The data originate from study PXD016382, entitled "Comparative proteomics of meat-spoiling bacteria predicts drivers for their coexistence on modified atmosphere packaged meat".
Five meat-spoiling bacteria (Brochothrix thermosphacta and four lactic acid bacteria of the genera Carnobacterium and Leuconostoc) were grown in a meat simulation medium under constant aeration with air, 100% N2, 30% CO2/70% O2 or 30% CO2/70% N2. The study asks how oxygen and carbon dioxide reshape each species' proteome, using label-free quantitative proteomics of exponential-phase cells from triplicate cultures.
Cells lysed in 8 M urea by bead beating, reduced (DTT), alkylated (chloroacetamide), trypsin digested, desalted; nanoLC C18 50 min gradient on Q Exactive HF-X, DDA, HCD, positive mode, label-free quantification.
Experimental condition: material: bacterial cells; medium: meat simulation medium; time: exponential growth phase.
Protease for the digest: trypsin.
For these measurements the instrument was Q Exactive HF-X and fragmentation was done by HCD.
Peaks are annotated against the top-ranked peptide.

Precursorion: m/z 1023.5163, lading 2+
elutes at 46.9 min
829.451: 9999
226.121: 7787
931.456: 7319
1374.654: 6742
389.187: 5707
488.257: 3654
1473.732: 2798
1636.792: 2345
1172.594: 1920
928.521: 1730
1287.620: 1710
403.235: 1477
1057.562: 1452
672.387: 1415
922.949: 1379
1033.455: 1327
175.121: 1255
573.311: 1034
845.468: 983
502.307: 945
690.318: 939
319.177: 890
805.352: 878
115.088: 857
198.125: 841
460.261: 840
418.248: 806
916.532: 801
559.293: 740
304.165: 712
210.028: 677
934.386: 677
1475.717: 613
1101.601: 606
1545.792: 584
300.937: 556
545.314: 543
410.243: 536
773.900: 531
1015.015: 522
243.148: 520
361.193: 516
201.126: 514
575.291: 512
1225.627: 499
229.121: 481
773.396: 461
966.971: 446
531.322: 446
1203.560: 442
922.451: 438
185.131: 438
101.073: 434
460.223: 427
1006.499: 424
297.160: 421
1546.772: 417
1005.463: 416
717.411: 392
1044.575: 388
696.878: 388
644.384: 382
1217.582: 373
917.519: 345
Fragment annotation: y7 (829.451), int(PQ) (226.121), y16^2 (931.456), y12 (1374.654), int(PQY) (389.187), int(PQYV) (488.257), y13 (1473.732), y14 (1636.792), y10 (1172.594), y8 (928.521), y11 (1287.620), y3 (403.235), y9 (1057.562), b6 (672.387), y16-NH3^2 (922.949), y1 (175.121), b5 (573.311), y4 (502.307), int(PQYVSD) (690.318), int(PQ-CO) (198.125), y2 (304.165), a5 (545.314), b4 (410.243), int(EV-CO) (201.126), int(PQYVS) (575.291), int(EV) (229.121), y17^2 (966.971), y16-H2O^2 (922.451), b2 (185.131), immonium Q (101.073), int(APQY) (460.223), int(APQ) (297.160), a6 (644.384), b11 (1217.582)
Peptide matches:
* IAPQYVSDDEVPTEVVER, probability 99%
Calculated mass: 2044.9953 Da | Mass error: +11.1 ppm | Explained intensity: 79% | Cleavages seen: 14 of 17 | Source protein: Elongation factor Ts (tsf, A0A9Q3T072) | Organism: Leuconostoc gasicomitatum | Measured neutral mass: 2045.018 Da | Order not fixed by the main ion series: P3-Q4, P12-E14